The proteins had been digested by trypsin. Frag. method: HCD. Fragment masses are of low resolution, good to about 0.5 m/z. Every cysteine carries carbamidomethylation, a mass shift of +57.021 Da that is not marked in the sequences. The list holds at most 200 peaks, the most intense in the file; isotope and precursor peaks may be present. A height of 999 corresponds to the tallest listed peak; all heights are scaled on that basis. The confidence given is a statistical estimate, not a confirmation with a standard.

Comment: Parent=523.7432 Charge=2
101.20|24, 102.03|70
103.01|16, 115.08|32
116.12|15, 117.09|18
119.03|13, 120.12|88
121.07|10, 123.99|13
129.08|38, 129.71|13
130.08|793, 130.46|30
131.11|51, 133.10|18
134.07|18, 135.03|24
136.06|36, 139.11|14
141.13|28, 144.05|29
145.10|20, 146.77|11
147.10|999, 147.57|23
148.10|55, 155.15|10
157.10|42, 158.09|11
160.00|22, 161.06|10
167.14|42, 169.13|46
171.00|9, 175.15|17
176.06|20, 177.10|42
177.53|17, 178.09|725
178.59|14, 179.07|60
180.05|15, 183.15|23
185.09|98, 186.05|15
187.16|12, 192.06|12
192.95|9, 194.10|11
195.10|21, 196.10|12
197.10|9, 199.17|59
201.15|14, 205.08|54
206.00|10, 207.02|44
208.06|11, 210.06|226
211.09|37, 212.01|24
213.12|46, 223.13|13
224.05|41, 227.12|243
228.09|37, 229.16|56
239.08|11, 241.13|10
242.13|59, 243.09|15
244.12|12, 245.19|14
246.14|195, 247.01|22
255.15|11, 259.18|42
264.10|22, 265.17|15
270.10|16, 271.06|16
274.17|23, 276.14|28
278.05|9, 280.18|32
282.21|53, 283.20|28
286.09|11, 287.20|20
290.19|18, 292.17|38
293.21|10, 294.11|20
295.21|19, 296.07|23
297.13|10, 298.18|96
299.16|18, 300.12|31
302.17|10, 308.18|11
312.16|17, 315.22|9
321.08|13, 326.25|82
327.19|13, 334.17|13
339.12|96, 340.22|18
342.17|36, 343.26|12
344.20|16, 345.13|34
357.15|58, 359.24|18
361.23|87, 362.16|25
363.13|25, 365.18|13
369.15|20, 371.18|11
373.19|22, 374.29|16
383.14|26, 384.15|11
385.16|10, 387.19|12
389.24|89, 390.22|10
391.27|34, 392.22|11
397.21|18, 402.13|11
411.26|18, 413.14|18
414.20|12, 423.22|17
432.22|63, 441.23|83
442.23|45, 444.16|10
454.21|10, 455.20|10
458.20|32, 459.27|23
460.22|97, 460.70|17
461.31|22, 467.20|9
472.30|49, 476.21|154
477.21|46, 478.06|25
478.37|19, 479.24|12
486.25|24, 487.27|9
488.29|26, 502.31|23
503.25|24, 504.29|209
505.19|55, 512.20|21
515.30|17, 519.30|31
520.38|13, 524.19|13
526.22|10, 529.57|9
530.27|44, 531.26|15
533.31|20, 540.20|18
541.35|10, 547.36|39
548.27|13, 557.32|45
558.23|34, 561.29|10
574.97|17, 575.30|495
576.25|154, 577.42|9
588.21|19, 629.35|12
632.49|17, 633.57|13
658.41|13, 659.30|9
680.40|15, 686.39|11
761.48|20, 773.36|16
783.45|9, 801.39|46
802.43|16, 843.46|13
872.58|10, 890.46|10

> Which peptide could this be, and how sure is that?
DPSGFAPEVQ [99%]

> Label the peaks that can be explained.
147.10,y1 +Q
246.14,y2 +V
472.30,y4 +PE
213.12,b2 +DP
300.12,b3 +S
504.29,b5 +GF
575.30,b6 +A
801.39,b8 +PE
129.08,y1-H2O
130.08,y1-NH3
229.16,y2-NH3
195.10,b2-H2O
282.21,b3-H2O
339.12,b4-H2O
486.25,b5-H2O
557.32,b6-H2O
185.09,a2
476.21,a5
120.12,F immonium
487.27,b5-H2O 13C
505.19,b5 13C
576.25,b6 13C
802.43,b8 13C

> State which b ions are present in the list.
b2, b3, b5, b6 and b8.

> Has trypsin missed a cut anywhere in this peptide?
Zero.

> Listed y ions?
y1, y2 and y4.